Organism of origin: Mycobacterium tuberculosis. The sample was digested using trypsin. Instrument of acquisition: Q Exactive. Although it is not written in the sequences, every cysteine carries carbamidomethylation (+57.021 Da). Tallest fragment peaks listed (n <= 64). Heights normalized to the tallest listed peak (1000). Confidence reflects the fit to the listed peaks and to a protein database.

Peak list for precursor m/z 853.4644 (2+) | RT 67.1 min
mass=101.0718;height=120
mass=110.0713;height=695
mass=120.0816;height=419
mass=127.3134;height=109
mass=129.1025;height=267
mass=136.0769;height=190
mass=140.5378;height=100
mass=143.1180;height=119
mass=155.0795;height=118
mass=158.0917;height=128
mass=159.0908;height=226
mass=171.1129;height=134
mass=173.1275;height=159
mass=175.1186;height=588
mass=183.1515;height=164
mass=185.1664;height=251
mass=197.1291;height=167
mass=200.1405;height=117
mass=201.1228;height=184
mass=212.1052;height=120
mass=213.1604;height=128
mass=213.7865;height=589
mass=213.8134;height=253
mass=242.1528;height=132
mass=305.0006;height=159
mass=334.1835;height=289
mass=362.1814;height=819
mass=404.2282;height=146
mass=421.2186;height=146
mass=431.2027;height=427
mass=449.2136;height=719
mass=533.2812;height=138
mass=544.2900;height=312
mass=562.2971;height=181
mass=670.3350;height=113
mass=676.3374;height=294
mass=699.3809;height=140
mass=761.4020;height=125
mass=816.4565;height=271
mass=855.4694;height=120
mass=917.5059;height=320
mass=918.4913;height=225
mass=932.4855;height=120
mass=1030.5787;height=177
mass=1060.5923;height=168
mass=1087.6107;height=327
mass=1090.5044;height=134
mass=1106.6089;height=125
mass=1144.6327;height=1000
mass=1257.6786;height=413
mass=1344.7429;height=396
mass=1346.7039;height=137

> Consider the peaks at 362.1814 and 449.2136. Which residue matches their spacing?
The gap is 87.0322, which matches serine (S), residue mass 87.0320.

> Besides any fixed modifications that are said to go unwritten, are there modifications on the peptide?
Yes. On the peptide: cyclisation to pyroglutamate on the N-terminus.

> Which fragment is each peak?
175.12 (y1), 404.23 (y3), 816.46 (y7), 917.51 (y8), 1030.58 (y9), 1087.61 (y10), 1144.63 (y11), 1344.74 (y13), 362.18 (b3), 449.21 (b4), 562.30 (b5), 676.34 (b7), 158.09 (y1-NH3), 431.20 (b4-H2O), 544.29 (b5-H2O), 197.13 (a2), 334.18 (a3), 421.22 (a4), 143.12 (internal-LG-CO), 171.11 (internal-LG), 173.13 (internal-SL-CO), 201.12 (internal-SL), 101.07 (imm Q), 110.07 (imm H)

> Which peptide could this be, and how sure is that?
* (-17.03)-QLHSLGGLTGLLEQTR - confident, 99%

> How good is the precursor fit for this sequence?
Error -1.0 ppm vs. calculated m/z 853.4652.

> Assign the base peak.
The peak at m/z 1144.6327 belongs to y11, i.e. the last 11 residues (GGLTGLLEQTR), charge 1+.

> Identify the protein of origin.
Uncharacterized protein Rv0048c (Rv0048c, P9WM87), residues 141 to 156.